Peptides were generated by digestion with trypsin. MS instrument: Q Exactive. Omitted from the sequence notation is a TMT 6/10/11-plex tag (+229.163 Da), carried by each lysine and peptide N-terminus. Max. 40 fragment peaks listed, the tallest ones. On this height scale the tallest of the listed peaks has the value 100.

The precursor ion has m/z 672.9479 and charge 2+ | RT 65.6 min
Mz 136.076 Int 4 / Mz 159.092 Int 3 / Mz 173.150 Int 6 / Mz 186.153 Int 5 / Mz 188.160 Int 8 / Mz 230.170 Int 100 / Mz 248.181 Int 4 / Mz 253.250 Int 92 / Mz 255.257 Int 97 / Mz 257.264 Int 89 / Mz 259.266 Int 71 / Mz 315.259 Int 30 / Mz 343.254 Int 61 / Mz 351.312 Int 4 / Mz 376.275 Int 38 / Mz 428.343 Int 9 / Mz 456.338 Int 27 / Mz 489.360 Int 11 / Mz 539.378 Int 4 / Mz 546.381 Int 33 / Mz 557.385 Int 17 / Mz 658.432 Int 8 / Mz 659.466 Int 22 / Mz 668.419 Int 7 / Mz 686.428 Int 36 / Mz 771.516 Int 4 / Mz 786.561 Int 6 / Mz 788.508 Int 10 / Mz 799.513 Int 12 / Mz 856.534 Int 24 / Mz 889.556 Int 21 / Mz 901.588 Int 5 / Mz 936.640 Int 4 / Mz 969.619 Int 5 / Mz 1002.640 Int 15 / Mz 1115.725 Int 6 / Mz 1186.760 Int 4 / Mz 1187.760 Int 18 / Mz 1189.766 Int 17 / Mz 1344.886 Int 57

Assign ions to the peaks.
- 376.275: y1
- 489.360: y2
- 546.381: y3
- 659.466: y4
- 788.508: y5
- 889.556: y6
- 1002.640: y7
- 343.254: b1
- 456.338: b2
- 557.385: b3
- 686.428: b4
- 799.513: b5
- 856.534: b6
- 969.619: b7
- 539.378: b3-H2O
- 668.419: b4-H2O
- 315.259: a1
- 428.343: a2
- 658.432: a4
- 771.516: a5
- 1344.886: prec
- 230.170: cleaved tag

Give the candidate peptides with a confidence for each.
LITELGIK (fairly high, 95%)

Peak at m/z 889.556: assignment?
m/z 889.556 is identified as y6, representing the last 6 residues (TELGIK), charge 1+.